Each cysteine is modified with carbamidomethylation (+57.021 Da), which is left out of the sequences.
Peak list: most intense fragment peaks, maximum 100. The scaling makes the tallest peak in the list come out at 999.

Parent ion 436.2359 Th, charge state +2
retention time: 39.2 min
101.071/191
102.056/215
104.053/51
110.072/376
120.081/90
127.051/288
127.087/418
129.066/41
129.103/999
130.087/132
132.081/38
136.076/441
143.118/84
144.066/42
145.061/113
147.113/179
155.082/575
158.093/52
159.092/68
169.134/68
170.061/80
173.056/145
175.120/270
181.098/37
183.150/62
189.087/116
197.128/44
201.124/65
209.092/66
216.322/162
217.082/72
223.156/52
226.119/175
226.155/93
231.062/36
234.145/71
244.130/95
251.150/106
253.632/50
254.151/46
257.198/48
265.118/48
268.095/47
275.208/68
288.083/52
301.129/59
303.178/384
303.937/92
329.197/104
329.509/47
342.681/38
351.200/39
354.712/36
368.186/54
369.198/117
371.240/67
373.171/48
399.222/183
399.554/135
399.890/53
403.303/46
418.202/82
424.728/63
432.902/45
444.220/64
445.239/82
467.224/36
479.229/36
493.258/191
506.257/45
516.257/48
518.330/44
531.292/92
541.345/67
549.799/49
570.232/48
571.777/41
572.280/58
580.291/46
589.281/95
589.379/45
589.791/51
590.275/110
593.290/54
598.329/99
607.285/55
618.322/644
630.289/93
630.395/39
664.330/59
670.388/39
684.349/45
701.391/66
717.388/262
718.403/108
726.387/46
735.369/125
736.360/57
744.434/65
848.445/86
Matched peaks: 175.120 is y1 +R | 303.178 is y2 +Q | 418.202 is y3 +D | 531.292 is y4 +L | 618.322 is y5 +S | 717.388 is y6 +V | 155.082 is b2 +GP | 254.151 is b3 +V | 158.093 is y1-NH3 | 127.087 is a2 | 226.155 is a3 | 101.071 is imm Q
Candidate sequences:
- GPVSLDQR (prob. 0.99)
Calculated monoisotopic mass: 870.4559 Da
Precursor error: +1.5 ppm
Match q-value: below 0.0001
Protein: Ubiquitin-like modifier-activating enzyme ATG7 (Atg7, Q9D906)
Residues: 160-167
Residues the ladder does not order: G1-P2

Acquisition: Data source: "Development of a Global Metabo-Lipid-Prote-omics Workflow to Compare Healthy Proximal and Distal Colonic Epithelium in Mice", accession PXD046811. Organism(s): Mus musculus. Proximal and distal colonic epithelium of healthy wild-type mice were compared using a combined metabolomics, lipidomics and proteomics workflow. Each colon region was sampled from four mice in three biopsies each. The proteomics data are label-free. Sample conditions: genotype: wild type; health: healthy. Proteins were digested with trypsin. Precursors were fragmented using HCD; instrument: Q Exactive HF-X.